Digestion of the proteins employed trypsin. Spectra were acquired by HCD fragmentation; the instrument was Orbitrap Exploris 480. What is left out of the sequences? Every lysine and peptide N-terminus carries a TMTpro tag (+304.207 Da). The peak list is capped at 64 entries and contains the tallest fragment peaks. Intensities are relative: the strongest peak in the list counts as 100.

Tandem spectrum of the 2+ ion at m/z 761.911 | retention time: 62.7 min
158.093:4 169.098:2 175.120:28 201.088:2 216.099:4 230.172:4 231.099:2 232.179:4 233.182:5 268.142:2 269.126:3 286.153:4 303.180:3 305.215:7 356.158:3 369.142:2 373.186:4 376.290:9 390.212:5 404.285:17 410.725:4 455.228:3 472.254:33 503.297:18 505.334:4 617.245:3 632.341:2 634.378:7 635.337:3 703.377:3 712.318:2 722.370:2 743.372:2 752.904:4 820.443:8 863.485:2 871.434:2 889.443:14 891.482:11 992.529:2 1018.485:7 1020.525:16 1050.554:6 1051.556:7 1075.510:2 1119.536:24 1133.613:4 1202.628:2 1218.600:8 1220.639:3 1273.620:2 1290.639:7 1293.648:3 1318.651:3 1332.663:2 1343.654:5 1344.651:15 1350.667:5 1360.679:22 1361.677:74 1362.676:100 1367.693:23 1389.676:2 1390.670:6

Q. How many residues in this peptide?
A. It contains 11 residues.

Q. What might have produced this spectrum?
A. VTEEGAELSQR
Confidence in the match: 0.99

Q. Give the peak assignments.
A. 158.09 -> y1-NH3 | 175.12 -> y1 | 286.15 -> y2-NH3 | 303.18 -> y2 | 305.22 -> tag ion | 373.19 -> y3-NH3 | 376.29 -> a1 | 390.21 -> y3 | 404.29 -> b1 | 503.30 -> y4 | 505.33 -> b2 | 632.34 -> y5 | 634.38 -> b3 | 703.38 -> y6 | 743.37 -> y7-NH3 | 752.90 -> prec-H2O++ | 820.44 -> b5 | 863.49 -> a6 | 871.43 -> y8-H2O | 889.44 -> y8 | 891.48 -> b6 | 992.53 -> a7 | 1018.49 -> y9 | 1020.53 -> b7 | 1119.54 -> y10 | 1133.61 -> b8 | 1202.63 -> b9-H2O | 1220.64 -> b9